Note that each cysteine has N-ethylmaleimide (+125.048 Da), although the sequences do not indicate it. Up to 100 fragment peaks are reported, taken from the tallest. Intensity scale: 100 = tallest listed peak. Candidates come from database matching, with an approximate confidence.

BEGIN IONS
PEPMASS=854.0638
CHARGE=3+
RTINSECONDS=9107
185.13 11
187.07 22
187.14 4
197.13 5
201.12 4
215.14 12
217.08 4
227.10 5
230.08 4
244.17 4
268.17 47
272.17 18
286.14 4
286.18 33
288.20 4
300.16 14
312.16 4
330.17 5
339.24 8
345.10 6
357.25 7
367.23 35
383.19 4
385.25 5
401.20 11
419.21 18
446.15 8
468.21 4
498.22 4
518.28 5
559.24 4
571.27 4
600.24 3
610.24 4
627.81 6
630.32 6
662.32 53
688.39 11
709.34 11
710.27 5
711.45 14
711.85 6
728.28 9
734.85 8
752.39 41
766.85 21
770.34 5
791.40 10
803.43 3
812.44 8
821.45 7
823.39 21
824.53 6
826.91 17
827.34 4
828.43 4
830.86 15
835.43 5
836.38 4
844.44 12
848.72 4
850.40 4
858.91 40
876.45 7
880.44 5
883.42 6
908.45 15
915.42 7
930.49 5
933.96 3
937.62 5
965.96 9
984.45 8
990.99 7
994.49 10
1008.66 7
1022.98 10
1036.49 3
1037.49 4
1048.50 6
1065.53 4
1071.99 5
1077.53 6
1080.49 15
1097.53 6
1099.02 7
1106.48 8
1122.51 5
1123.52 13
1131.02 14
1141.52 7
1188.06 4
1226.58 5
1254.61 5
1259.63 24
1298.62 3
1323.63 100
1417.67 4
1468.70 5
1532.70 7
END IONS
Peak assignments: 272.17 = y2 +PR, 419.21 = y3 +M[Oxidation], 518.28 = y4 +V, 752.39 = y6 +PH, 880.44 = y7 +Q, 994.49 = y8 +N, 1141.52 = y9 +M[Oxidation], 571.27 = y9^2+, 1254.61 = y10 +L, 627.81 = y10^2+, 1417.67 = y11 +Y, 709.34 = y11^2+, 1532.70 = y12 +D, 766.85 = y12^2+, 823.39 = y13^2+ +I, 858.91 = y14^2+ +A, 908.45 = y15^2+ +V, 965.96 = y16^2+ +D, 1022.98 = y17^2+ +N, 1080.49 = y18^2+ +D, 1131.02 = y19^2+ +T, 187.07 = b2 +GE, 300.16 = b3 +L, 401.20 = b4 +T, 688.39 = y6-CH4SO, 930.49 = y8-CH4SO, 1077.53 = y9-CH4SO, 1468.70 = y12-CH4SO, 734.85 = y12-CH4SO^2+, 791.40 = y13-CH4SO^2+, 826.91 = y14-CH4SO^2+, 850.40 = y14-NH3^2+, 876.45 = y15-CH4SO^2+, 933.96 = y16-CH4SO^2+, 990.99 = y17-CH4SO^2+, 1048.50 = y18-CH4SO^2+, 1071.99 = y18-NH3^2+, 1099.02 = y19-CH4SO^2+, 1122.51 = y19-NH3^2+, 383.19 = b4-H2O, 498.22 = b5-H2O, 728.28 = b7-NH3, 827.34 = b8-NH3, 286.14 = internal-DVA, 312.16 = internal-LTD-H2O, 330.17 = internal-LTD, 345.10 = internal-DND, 446.15 = internal-TDND
Matches:
1. GELTDNDVAIDYLM[Oxidation]NQPHVM[Oxidation]PR [99%]
Modified residues: oxidation on M14 and oxidation on M20; Error: -1.5 ppm; Neutral mass: 2559.170 Da; Stretches of unproven order: G1-E2, P17-H18, P21-R22
Apparently also in the isolation window: ALTVPELTQQM[Oxidation]FDAK [z=2] - 185.13 = b2, 286.18 = b3, 385.25 = b4, 984.45 = y8, 1097.53 = y9, 1226.58 = y10, 1323.63 = y11

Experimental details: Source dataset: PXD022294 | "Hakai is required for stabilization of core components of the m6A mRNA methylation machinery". Sample species: Drosophila melanogaster. Sample conditions: strain: S2R+; material: cells; genotype: control knockdown (lacZ dsRNA). Digestion of the proteins employed trypsin. Mass spectrometer Q Exactive Plus, fragmentation HCD.